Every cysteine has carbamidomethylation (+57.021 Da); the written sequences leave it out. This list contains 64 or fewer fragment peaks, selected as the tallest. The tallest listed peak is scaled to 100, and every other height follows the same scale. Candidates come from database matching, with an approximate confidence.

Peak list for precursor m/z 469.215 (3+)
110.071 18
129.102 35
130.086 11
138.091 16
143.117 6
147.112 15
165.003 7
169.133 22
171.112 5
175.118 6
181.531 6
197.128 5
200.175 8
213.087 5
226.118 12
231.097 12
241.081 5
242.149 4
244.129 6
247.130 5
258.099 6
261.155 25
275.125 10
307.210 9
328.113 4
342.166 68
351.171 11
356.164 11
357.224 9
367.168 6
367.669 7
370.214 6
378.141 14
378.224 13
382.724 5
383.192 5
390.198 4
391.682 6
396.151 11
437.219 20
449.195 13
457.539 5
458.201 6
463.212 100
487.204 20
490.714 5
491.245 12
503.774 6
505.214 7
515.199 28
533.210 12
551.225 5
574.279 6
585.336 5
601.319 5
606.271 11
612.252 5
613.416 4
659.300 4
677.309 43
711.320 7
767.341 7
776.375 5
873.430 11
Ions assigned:
mz,ion
110.07,imm H
129.10,y1-H2O+
130.09,y1-NH3+
143.12,VA-CO internal
147.11,y1+
169.13,PV-CO internal
171.11,VA internal
197.13,PV internal
231.10,a2+
241.08,b2-H2O+
244.13,y2-NH3+
247.13,HH-CO internal
261.16,y2+
275.13,HH internal
356.16,b6-H2O++
378.14,b3-H2O+
383.19,PVAD internal
390.20,y3+
391.68,b7-H2O++
396.15,b3+
437.22,y8++
449.20,b8-H2O++
458.20,b8++
463.21,precursor-H2O+++
491.25,y4+
505.21,a4+
515.20,b4-H2O+
533.21,b4+
574.28,y10++
606.27,y5+
612.25,b5-H2O+
659.30,y6-H2O+
677.31,y6+
711.32,b6-H2O+
776.38,y7+
873.43,y8+
ID: EEHHPVADTENK (confidence 99%)
PTMs: none; Elemental formula: C58H88N18O23; Explained intensity: 66%; Bond coverage: 10 of 11; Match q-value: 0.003; Protein match: SERPINE1 mRNA-binding protein 1 (SERBP1, Q8NC51); Location: 262-273; Organism: Homo sapiens; Neutral mass: 1404.623 Da; Specificity: one end was not made by the enzyme; Order not fixed by the main ion series: none

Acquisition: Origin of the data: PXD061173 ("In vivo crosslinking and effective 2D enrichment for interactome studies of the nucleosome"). The sample was sourced from Homo sapiens. Conditions of this sample: strain: K562; material: whole cells; treatment: in vivo crosslinking with DSBSO; dose: 2 mM DSBSO; extract: DBCO bead affinity enrichment of crosslinked peptides, size exclusion fractionation; fraction: SEC fraction 9. Digestion of the proteins employed trypsin. Instrument: Orbitrap Eclipse, HCD.